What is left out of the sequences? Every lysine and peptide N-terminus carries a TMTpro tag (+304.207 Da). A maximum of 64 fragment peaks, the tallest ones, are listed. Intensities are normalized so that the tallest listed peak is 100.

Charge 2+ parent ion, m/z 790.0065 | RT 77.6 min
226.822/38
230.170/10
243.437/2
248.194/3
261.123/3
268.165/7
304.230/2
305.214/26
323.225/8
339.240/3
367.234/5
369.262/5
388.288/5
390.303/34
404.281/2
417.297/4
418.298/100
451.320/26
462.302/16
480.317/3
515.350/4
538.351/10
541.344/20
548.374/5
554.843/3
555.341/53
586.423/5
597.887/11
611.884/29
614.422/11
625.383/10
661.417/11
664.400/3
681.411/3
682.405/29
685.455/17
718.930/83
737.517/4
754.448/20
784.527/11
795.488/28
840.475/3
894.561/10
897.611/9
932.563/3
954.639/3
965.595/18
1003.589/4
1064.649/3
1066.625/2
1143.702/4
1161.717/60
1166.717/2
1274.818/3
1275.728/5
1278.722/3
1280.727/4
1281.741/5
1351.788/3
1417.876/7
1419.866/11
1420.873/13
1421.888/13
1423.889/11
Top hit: LPVAVLGSSK (0.99)
Elemental formula: C60[13C]14H129N13[15N]4O19
Theoretical neutral mass: 1578.0002 Da
Precursor error: -1.1 ppm
Share of listed intensity explained: 50%
Cleavages seen: 9 of 9
Order not fixed by the main ion series: none
Ions assigned:
226.822/38 (unknown)
230.170/10 (unknown)
243.437/2 (unknown)
248.194/3 (unknown)
261.123/3 (unknown)
268.165/7 (internal PVA)
304.230/2 (unknown)
305.214/26 (intact tag)
323.225/8 (unknown)
339.240/3 (unknown)
367.234/5 (internal PVAV)
369.262/5 (unknown)
388.288/5 (unknown)
390.303/34 (a1)
404.281/2 (unknown)
417.297/4 (unknown)
418.298/100 (b1)
451.320/26 (y1)
462.302/16 (unknown)
480.317/3 (internal PVAVL)
515.350/4 (b2)
538.351/10 (y2)
541.344/20 (unknown)
548.374/5 (unknown)
554.843/3 (unknown)
555.341/53 (unknown)
586.423/5 (a3)
597.887/11 (unknown)
611.884/29 (unknown)
614.422/11 (b3)
625.383/10 (y3)
661.417/11 (unknown)
664.400/3 (y4-18)
681.411/3 (unknown)
682.405/29 (y4)
685.455/17 (b4)
718.930/83 (unknown)
737.517/4 (unknown)
754.448/20 (unknown)
784.527/11 (b5)
795.488/28 (y5)
840.475/3 (unknown)
894.561/10 (y6)
897.611/9 (b6)
932.563/3 (unknown)
954.639/3 (b7)
965.595/18 (y7)
1003.589/4 (unknown)
1064.649/3 (unknown)
1066.625/2 (unknown)
1143.702/4 (y9-18)
1161.717/60 (y9)
1166.717/2 (unknown)
1274.818/3 (unknown)
1275.728/5 (unknown)
1278.722/3 (unknown)
1280.727/4 (unknown)
1281.741/5 (unknown)
1351.788/3 (unknown)
1417.876/7 (unknown)
1419.866/11 (unknown)
1420.873/13 (unknown)
1421.888/13 (unknown)
1423.889/11 (unknown)

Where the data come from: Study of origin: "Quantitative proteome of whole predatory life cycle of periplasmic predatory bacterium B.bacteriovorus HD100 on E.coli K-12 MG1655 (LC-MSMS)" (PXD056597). Species of origin: Bdellovibrio bacteriovorus HD100. The sample: strain: HD100 and K-12 MG1655; material: cell pellet; genotype: wild type; medium: Ca/HEPES buffer. enzyme=trypsin. Mass spectrometer: Orbitrap Fusion Lumos.